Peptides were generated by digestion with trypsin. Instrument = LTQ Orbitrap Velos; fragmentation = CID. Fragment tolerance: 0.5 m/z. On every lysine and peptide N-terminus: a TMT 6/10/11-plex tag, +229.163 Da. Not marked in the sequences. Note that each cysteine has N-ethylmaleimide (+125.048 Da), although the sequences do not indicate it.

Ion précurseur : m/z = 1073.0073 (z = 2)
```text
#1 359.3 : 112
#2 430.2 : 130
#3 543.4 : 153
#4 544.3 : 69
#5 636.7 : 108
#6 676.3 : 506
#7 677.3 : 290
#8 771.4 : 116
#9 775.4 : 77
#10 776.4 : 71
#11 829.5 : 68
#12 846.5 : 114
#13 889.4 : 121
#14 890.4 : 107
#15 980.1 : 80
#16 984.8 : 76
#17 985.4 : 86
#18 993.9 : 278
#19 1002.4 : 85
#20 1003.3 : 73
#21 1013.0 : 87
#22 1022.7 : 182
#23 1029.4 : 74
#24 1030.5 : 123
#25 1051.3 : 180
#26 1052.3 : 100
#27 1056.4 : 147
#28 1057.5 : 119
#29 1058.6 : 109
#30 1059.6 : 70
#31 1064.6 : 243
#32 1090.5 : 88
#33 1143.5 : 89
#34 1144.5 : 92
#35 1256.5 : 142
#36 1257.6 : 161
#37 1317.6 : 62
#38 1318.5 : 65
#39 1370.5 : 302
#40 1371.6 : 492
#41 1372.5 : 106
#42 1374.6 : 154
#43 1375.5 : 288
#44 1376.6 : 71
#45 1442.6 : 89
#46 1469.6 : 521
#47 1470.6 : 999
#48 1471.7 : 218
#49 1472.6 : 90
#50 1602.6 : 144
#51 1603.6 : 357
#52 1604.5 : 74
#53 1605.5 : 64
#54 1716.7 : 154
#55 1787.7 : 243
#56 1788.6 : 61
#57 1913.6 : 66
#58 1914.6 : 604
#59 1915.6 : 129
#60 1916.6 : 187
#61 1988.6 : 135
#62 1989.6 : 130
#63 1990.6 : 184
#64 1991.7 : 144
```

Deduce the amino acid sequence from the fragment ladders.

The precursor appears at m/z 1073.0073 with charge 2+; its neutral mass is 2144.000 Da.

y series, C-terminal end first, starting from the mass of water plus a proton (19.018):
y? 676.3: +657.3 = residues not identified by this step
y? 775.4: +99.1 = V
y? 889.4: +114.0 = N
y? 1002.4: +113.0 = L/I
y? 1317.6: +315.2 = a gap (could be C(+125.05) + S, or E + W, in either order)
y? 1374.6: +57.0 = G
y? 1602.6: +228.0 = C(+125.05)
Gap between the last y ion and the whole peptide (MH+): 542.4 = residues not identified by this step

Starting from a proton (1.007), the b series reads from the N-terminus:
b1 359.3: +358.3 = E with the terminal +229.16
b2 430.2: +70.9 = A
b3 543.4: +113.2 = L/I
b4 771.4: +228.0 = C(+125.05)
b6 1056.4: +285.0 = a gap (could be C(+125.05) + G, or E + R, or V + W, in either order)
b7 1143.5: +87.1 = S
b8 1256.5: +113.0 = L/I
b9 1370.5: +114.0 = N
b10 1469.6: +99.1 = V
b? 1913.6: +444.0 = a gap (could be K(+229.16) + S, in either order)
Spacing between the final b ion and MH+ minus water: 213.4 = a gap (could be G + R, or N + V, in either order)

Joining the ladders at b 1056.4 and y 1317.6: 228.0 = C(+125.05)

Putting the steps together: EALCGCSLNV[gap 444.0][gap 213.4]. This is not a full sequence. Any L could be I.

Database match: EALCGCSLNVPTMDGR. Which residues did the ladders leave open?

Gap 444.0 -> PTMD (444.168)
Gap 213.4 -> GR (213.123)
The whole peptide comes to 2143.990 Da, against 2144.000 measured.

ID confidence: 99%
What each peak is: {"359.3": "b1+", "430.2": "b2+", "543.4": "b3+", "544.3": "b3+ M+1", "676.3": "y6+", "677.3": "y6+ M+1", "771.4": "b4+", "775.4": "y7+", "889.4": "y8+", "985.4": "y9-NH3+", "1002.4": "y9+", "1056.4": "b6+", "1057.5": "b6+ M+1", "1143.5": "b7+", "1256.5": "b8+", "1317.6": "y11+", "1370.5": "b9+", "1374.6": "y12+", "1469.6": "b10+", "1602.6": "y13+", "1913.6": "b14+"}